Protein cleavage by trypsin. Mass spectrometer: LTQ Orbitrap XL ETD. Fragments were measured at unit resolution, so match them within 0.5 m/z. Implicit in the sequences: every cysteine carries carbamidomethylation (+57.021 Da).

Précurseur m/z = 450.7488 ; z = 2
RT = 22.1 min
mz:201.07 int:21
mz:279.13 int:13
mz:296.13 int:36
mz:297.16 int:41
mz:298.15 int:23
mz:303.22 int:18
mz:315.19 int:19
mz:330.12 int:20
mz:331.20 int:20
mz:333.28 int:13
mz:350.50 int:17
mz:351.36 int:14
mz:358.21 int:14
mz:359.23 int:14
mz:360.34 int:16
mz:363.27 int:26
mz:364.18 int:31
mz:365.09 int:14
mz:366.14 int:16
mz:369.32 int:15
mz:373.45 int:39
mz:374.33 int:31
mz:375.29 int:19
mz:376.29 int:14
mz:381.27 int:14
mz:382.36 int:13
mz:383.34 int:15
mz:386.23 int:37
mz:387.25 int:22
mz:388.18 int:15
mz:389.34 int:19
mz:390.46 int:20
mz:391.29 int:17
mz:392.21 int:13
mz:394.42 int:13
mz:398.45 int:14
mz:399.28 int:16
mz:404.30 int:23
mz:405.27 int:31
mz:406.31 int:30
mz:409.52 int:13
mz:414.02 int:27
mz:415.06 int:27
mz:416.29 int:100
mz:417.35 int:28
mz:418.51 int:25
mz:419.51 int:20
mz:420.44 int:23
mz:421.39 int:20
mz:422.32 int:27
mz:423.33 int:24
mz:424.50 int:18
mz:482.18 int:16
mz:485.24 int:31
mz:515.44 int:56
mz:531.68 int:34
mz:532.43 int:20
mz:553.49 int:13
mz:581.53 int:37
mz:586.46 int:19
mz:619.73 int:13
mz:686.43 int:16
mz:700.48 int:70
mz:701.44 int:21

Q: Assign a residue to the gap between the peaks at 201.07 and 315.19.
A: The distance between the peaks is 114.12, which fits the residue mass of asparagine (N), 114.04.

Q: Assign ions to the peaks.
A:
b2 201.07
b3-H2O 297.16
y2 303.22
b3 315.19
b4 386.23
y3-NH3 399.28
y3 416.29
y3 13C 417.35
b5 485.24
y4 515.44
y5 586.46
y6 700.48
y6 13C 701.44

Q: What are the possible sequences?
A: AENAVLQR
Assignment confidence: firm

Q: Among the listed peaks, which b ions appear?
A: b2, b3, b4 and b5.

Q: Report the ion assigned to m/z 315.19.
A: mz=315.19; ion=b3; description=the first 3 residues (AEN), charge 1+

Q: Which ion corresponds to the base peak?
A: m/z 416.29 is labelled y3, which refers to the last 3 residues (LQR), charge 1+.

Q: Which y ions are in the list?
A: y2, y3, y4, y5 and y6.